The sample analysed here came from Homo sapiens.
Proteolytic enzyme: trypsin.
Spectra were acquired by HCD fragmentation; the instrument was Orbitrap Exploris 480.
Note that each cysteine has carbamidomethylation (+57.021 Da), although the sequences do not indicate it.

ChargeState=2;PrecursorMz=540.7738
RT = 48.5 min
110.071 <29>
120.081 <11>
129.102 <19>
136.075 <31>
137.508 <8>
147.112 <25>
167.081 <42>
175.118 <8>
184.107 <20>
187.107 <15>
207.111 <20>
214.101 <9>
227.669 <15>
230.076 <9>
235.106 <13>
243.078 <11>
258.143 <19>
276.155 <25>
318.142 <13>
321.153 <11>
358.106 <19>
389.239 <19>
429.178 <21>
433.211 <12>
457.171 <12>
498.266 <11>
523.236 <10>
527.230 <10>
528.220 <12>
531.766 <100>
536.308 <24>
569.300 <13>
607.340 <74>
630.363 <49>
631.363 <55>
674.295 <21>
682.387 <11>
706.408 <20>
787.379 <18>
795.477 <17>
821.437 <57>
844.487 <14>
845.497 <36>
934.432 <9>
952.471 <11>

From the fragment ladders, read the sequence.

Converting the precursor at m/z 540.7738 (2+) to neutral mass gives 1079.533 Da.

With water plus a proton (19.018) as the starting point, the y ladder from the C-terminus reads:
y1 147.112: +128.094 = K
y2 276.155: +129.043 = E
y3 389.239: +113.084 = L/I
y4 536.308: +147.069 = F
y5 607.340: +71.032 = A
y6 706.408: +99.068 = V
y7 821.437: +115.029 = D
y8 952.471: +131.034 = M
Subtracting the last y ion from MH+: 128.07 = Q

We match the spectrum to QMDVAFLEK, calculated mass 1079.532 Da. The ladders do not distinguish L from I.

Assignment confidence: near certain
Labelled peaks:
- 147.11: y1
- 276.16: y2
- 389.24: y3
- 536.31: y4
- 607.34: y5
- 706.41: y6
- 821.44: y7
- 952.47: y8
- 934.43: b8
- 129.10: y1-H2O
- 258.14: y2-H2O
- 243.08: b2-NH3
- 358.11: b3-NH3
- 457.17: b4-NH3
- 527.23: b5-H2O
- 528.22: b5-NH3
- 674.30: b6-H2O
- 787.38: b7-H2O
- 531.77: parent-H2O²⁺
- 120.08: F immonium